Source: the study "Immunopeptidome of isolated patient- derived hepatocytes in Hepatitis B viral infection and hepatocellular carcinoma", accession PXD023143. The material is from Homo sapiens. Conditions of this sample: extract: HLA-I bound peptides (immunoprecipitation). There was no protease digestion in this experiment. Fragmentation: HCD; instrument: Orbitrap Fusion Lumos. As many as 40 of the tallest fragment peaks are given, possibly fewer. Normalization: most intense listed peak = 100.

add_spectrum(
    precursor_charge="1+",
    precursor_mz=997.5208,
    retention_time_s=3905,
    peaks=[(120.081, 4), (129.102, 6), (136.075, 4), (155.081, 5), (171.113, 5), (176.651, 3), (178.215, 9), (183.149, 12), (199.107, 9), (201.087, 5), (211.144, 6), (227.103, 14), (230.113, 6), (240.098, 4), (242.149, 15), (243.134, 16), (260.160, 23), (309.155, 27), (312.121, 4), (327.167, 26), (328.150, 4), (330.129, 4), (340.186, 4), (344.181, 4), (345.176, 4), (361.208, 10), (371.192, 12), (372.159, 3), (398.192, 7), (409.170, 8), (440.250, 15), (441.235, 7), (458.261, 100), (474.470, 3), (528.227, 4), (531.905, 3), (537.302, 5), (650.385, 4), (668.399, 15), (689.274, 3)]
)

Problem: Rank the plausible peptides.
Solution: EAEPLPTQL (secure)

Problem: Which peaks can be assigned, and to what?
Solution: 171.11 -> int(PT-CO); 183.15 -> int(PL-CO); 199.11 -> int(PT); 201.09 -> b2; 211.14 -> int(PL); 227.10 -> int(EP); 230.11 -> int(TQ); 242.15 -> y2-H2O; 260.16 -> y2; 309.16 -> int(PTQ-H2O); 327.17 -> int(PTQ); 330.13 -> b3; 340.19 -> int(EPL); 361.21 -> y3; 409.17 -> b4-H2O; 440.25 -> y4-H2O; 441.24 -> y4-NH3; 458.26 -> y4; 537.30 -> int(PLPTQ); 650.39 -> y6-H2O; 668.40 -> y6

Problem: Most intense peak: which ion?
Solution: For m/z 458.261, the assignment is y4: the last 4 residues (PTQL), charge 1+.

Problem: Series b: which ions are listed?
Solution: b2 and b3.

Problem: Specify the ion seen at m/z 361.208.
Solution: The ion y3 gives the peak at m/z 361.208; it corresponds to the last 3 residues (TQL), charge 1+.

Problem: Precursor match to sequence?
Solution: A theoretical m/z of 997.5201 puts the error at +0.7 ppm.